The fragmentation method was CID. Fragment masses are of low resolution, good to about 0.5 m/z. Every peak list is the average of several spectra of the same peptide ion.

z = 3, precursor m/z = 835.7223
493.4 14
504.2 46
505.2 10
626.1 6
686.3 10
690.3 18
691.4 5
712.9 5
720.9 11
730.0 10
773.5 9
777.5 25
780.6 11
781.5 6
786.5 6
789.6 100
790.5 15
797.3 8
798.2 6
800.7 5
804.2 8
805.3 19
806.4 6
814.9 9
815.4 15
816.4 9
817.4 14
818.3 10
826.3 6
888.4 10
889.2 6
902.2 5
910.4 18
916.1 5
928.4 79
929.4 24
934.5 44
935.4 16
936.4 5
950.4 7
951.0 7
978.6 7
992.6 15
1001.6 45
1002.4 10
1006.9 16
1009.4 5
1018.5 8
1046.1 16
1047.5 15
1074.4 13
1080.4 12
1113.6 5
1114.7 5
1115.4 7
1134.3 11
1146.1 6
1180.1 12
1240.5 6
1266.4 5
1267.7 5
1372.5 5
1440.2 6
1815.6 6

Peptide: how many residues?
Number of residues: 22.

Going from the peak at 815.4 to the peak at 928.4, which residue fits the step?
The gap is 113.0, which matches leucine or isoleucine (L/I), residue mass 113.1.

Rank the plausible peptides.
GLGLESEELPSQMSIEDWPEMK
Estimated probability: 0.99

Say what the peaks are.
y(13)(2+): 789.6
b(9): 928.4
y(4): 504.2
b(18)(2+): 1001.6
y(7): 934.5
b(15)-H2O(2+): 777.5
b(9) 13C: 929.4
y(6): 805.3
y(15)(2+) or b(9)-H2O: 910.4
y(5): 690.3
y(7) 13C: 935.4
b(8): 815.4
y(8): 1047.5
b(18)-H2O(2+): 992.6
y(18)-NH3(2+) or y(18)-H2O(2+): 1074.4
b(21)(2+): 1180.1
b(14)-H2O(2+): 720.9
b(14)(2+): 730.0
b(7) or b(13)(2+): 686.3
y(4) 13C: 505.2
b(8) 13C: 816.4
b(8)-H2O: 797.3
y(17)(2+): 1018.5
y(6) 13C: 806.4
b(15)(2+): 786.5
b(12): 1240.5
b(20)(2+): 1114.7
y(5) 13C: 691.4
y(17)-H2O(2+): 1009.4

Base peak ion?
The peak at m/z 789.6 comes from y(13)(2+), that is, the last 13 residues (PSQMSIEDWPEMK), charge 2+.

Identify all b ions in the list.
b8, b9, b12, b14, b15, b18, b20 and b21.

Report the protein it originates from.
Alpha-methylacyl-CoA racemase (Amacr, P70473), residues 247 to 268.

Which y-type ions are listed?
y4, y5, y6, y7, y8, y13 and y17.